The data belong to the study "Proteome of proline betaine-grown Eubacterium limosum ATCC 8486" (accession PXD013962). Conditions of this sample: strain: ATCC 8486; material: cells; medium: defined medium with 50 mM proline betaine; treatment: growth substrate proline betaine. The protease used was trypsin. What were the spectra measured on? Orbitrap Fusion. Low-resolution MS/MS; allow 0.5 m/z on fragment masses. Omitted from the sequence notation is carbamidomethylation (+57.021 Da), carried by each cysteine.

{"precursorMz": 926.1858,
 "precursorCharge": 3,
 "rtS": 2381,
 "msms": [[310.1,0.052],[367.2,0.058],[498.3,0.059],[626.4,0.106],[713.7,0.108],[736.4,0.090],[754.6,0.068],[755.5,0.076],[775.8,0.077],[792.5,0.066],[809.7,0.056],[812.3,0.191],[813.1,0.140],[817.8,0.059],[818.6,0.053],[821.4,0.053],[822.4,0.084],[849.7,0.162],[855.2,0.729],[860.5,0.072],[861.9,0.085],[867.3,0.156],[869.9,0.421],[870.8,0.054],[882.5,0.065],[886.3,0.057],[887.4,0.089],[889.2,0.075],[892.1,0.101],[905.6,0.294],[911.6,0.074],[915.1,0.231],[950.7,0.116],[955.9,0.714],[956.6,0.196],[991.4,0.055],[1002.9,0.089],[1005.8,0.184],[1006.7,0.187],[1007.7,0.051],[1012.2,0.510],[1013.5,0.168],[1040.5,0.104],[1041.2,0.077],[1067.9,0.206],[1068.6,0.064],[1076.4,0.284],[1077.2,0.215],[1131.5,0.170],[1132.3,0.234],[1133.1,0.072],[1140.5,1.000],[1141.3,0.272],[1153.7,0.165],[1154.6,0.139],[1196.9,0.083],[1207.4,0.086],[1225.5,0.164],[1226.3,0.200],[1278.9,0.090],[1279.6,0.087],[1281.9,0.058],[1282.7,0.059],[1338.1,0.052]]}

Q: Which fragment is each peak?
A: y_7 at 809.7; y_9 +PV at 1005.8; y_11 +CL at 1278.9; y_12^2 +F at 713.7; y_15^2 +NPT at 869.9; y_17^2 +TA at 955.9; y_18^2 +L at 1012.2; y_19^2 +Q at 1076.4; y_20^2 +Q at 1140.5; y_21^2 +I at 1196.9; y_22^2 +G at 1225.5; y_23^2 +L at 1281.9; y_23^3 at 855.2; b_5 at 498.3; b_6 +Q at 626.4; b_7 +Q at 754.6; b_11 at 1153.7; b_19^2 at 1041.2; b_4-H2O at 367.2; b_7-H2O at 736.4; b_9-H2O at 950.7; b_11 13C at 1154.6

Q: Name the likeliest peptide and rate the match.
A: LTLGIQQLTANPTFCLPVLLLHGEK - near certain